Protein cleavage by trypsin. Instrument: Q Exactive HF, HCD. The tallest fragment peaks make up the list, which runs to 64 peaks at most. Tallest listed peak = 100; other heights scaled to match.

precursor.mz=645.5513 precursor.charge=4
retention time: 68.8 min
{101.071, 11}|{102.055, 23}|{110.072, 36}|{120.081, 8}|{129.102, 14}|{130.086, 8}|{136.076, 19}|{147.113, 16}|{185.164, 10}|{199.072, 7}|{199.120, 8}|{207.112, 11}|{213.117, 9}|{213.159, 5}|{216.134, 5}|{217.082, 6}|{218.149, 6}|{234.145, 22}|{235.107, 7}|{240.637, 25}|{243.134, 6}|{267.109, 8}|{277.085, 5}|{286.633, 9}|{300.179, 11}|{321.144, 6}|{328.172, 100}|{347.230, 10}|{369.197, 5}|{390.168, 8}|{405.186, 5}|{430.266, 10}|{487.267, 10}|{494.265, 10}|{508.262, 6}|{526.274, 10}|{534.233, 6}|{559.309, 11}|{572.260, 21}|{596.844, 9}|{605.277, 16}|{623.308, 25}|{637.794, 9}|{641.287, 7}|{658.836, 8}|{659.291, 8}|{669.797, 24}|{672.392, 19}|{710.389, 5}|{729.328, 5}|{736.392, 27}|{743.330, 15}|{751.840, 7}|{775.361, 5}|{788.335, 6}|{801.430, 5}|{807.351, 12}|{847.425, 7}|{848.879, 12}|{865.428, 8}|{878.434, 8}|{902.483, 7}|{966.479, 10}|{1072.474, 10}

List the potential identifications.
RGNPM(+15.99)SEQGVHEFQTEIEM(+15.99)LSK
Confidence: 99%

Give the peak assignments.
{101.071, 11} [imm. Q]|{102.055, 23} [imm. E]|{110.072, 36} [imm. H]|{120.081, 8} [imm. F]|{129.102, 14} [y1-H2O]|{130.086, 8} [y1-NH3]|{136.076, 19} [unassigned]|{147.113, 16} [y1]|{185.164, 10} [unassigned]|{199.072, 7} [internal-SE-H2O]|{199.120, 8} [unassigned]|{207.112, 11} [unassigned]|{213.117, 9} [b4++]|{213.159, 5} [unassigned]|{216.134, 5} [y2-H2O]|{217.082, 6} [internal-SE]|{218.149, 6} [unassigned]|{234.145, 22} [y2]|{235.107, 7} [unassigned]|{240.637, 25} [unassigned]|{243.134, 6} [internal-EI]|{267.109, 8} [internal-HE]|{277.085, 5} [internal-EM(+15.99)]|{286.633, 9} [b5++]|{300.179, 11} [a3]|{321.144, 6} [b6-H2O++]|{328.172, 100} [b3]|{347.230, 10} [y3]|{369.197, 5} [unassigned]|{390.168, 8} [internal-IEM(+15.99)]|{405.186, 5} [unassigned]|{430.266, 10} [y4-CH4SO]|{487.267, 10} [unassigned]|{494.265, 10} [y4]|{508.262, 6} [b5-CH4SO]|{526.274, 10} [unassigned]|{534.233, 6} [unassigned]|{559.309, 11} [y5-CH4SO]|{572.260, 21} [b5]|{596.844, 9} [unassigned]|{605.277, 16} [b11++]|{623.308, 25} [y5]|{637.794, 9} [unassigned]|{641.287, 7} [unassigned]|{658.836, 8} [unassigned]|{659.291, 8} [b6]|{669.797, 24} [b12++]|{672.392, 19} [y6-CH4SO]|{710.389, 5} [unassigned]|{729.328, 5} [unassigned]|{736.392, 27} [y6]|{743.330, 15} [b13++]|{751.840, 7} [unassigned]|{775.361, 5} [unassigned]|{788.335, 6} [b7]|{801.430, 5} [y7-CH4SO]|{807.351, 12} [b14++]|{847.425, 7} [y7-H2O]|{848.879, 12} [b15-H2O++]|{865.428, 8} [y7]|{878.434, 8} [unassigned]|{902.483, 7} [y8-CH4SO]|{966.479, 10} [y8]|{1072.474, 10} [b10]

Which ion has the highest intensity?
At m/z 328.172 the ion is b3, which denotes the first 3 residues (RGN), charge 1+.

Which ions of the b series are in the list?
b3, b4, b5, b6, b7, b10, b11, b12, b13 and b14.